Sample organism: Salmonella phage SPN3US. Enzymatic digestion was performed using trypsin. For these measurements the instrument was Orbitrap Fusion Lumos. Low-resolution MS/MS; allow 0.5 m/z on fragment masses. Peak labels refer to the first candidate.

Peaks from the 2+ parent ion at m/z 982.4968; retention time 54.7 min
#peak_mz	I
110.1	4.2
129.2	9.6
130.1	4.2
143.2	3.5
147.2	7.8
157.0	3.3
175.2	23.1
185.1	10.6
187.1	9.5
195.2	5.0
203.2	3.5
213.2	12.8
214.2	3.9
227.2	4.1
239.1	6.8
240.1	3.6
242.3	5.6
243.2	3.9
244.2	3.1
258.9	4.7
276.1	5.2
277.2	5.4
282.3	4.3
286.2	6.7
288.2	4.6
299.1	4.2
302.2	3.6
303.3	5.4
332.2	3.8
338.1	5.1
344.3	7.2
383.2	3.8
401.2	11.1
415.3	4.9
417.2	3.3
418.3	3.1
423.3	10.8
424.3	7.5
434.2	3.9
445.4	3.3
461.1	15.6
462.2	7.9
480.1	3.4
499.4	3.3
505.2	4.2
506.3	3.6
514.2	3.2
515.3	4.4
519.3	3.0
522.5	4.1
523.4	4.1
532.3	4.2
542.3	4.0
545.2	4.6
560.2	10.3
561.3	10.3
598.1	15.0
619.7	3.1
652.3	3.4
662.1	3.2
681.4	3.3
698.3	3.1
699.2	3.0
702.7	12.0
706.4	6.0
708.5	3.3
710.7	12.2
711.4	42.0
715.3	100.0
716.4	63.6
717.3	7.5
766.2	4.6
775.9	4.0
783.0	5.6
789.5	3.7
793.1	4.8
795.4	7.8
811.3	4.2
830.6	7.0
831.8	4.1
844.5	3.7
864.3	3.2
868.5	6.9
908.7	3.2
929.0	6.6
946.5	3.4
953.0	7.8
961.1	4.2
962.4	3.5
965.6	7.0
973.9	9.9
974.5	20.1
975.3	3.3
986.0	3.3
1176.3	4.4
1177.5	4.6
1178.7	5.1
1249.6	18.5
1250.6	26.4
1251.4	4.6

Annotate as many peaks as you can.
175.2 y1; 303.3 y2; 434.2 y3; 505.2 y4; 715.3 y6; 830.6 y7; 598.1 y10^2; 710.7 y12^2; 213.2 b2; 344.3 b3; 415.3 b4; 1249.6 b11; 286.2 y2-NH3; 417.2 y3-NH3; 698.3 y6-NH3; 1177.5 y10-NH3; 195.2 b2-H2O; 185.1 a2; 110.1 H immonium; 831.8 y7+i

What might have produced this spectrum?
- LVMAEPEAHRDPLAMQR - 99%

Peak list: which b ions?
b2, b3, b4 and b11.

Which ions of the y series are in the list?
y1, y2, y3, y4, y6, y7, y10 and y12.

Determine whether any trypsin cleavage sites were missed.
1: after R10.

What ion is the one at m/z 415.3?
The signal at m/z 415.3 is annotated b4: the first 4 residues (LVMA), charge 1+.